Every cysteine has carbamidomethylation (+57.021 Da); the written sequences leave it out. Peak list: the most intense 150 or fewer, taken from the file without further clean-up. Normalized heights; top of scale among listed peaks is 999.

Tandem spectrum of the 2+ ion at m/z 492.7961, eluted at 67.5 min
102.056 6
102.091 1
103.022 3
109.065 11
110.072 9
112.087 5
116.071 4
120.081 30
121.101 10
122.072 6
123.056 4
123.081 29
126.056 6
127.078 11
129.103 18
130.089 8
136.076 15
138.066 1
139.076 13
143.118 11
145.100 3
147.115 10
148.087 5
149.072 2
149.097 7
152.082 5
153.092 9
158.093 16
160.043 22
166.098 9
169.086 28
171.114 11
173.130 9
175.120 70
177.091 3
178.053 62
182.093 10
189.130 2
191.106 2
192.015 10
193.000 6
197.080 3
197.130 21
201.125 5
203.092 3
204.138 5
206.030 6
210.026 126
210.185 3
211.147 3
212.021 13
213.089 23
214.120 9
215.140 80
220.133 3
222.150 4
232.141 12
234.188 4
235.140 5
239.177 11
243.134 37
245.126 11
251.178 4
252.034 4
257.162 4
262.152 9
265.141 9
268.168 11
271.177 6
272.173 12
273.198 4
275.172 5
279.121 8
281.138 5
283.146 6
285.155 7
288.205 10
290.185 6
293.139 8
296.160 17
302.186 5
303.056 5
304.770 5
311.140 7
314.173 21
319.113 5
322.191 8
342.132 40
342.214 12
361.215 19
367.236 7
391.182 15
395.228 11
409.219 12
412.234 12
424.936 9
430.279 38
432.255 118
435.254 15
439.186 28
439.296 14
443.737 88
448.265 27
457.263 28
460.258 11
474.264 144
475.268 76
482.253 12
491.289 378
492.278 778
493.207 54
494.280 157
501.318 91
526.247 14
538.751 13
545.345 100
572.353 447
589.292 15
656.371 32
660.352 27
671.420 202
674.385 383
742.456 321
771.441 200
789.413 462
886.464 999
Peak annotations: 175.120 = y1 +R; 288.205 = y2 +L; 430.279 = y4 +AA; 501.318 = y5 +A; 572.353 = y6 +A; 671.420 = y7 +V; 742.456 = y8 +A; 243.134 = b2 +EL; 314.173 = b3 +A; 158.093 = y1-NH3; 271.177 = y2-NH3; 342.214 = y3-NH3; 296.160 = b3-H2O; 395.228 = b4-H2O; 102.056 = a1; 215.140 = a2; 214.120 = internal AAA; 285.155 = internal AAAA; 112.087 = immonium R-NH3
Rank 1: ELAVAAAALR (99%)
PTMs: none | Calculated monoisotopic mass: 983.5764 Da | Precursor error: +1.3 ppm | Matched intensity: 22% | Cleavages seen: 7 of 9 | Protein: Steroid 5-alpha reductase C-terminal domain-containing protein (CHLRE_06g311800v5, A0A2K3DRR3) | Measured neutral mass: 983.578 Da | Order not shown by the fragments: E1-L2

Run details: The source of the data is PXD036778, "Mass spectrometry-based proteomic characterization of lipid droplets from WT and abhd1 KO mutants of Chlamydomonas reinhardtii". The sample is from Chlamydomonas reinhardtii. Conditions of this sample: material: isolated lipid droplets; treatment: nitrogen starvation; genotype: abhd1-1 knockout. Cleavage enzyme: trypsin. Data were collected on Q Exactive HF.